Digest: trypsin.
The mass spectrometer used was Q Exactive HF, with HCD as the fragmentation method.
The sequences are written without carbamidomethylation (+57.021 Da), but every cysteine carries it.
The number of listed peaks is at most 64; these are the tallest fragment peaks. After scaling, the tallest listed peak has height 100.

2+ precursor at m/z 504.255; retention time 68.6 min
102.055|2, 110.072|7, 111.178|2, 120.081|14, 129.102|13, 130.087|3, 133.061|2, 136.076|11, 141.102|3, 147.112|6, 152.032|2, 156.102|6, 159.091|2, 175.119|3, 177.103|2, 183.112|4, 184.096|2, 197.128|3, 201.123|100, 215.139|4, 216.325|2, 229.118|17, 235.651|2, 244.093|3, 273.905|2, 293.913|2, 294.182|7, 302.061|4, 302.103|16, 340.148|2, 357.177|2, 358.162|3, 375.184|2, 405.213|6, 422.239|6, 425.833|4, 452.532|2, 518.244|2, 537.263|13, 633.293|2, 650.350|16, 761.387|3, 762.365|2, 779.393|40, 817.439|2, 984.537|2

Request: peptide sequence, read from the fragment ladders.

The precursor sits at m/z 504.255 with charge 2+, so the neutral mass is 1006.495 Da.

From the C-terminus, the y series, with water plus one proton (19.018) as its origin:
y1 147.112: +128.094 = K
y2 294.182: +147.070 = F
y3 422.239: +128.057 = Q
y4 537.263: +115.024 = D
y5 650.350: +113.087 = L/I
y6 779.393: +129.043 = E
What remains between the final y ion and the whole peptide (MH+)? 228.11 = possibly D + L/I, or E + V, or M + P

b series, reading in from the N-terminus, initial value a proton (1.007):
b2 229.118: +228.111 = possibly D + L/I, or E + V, or M + P
b3 358.162: +129.044 = E

So far the sequence reads [228.111]ELDQFK, with masses in place of the unread parts. L is written for L/I.

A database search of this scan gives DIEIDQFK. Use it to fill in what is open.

DI weighs 228.111, for the gap of 228.111.
Whole peptide: calculated 1006.497 Da, measured 1006.495.

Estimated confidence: near certain
Annotated peaks: imm E 102.055; imm F 120.081; y1-H2O 129.102; y1-NH3 130.087; y1 147.112; a2 201.123; b2 229.118; int DQ 244.093; y2 294.182; b3-H2O 340.148; int IDQ 357.177; b3 358.162; y3-NH3 405.213; y3 422.239; y4 537.263; y5 650.350; y6-H2O 761.387; y6-NH3 762.365; y6 779.393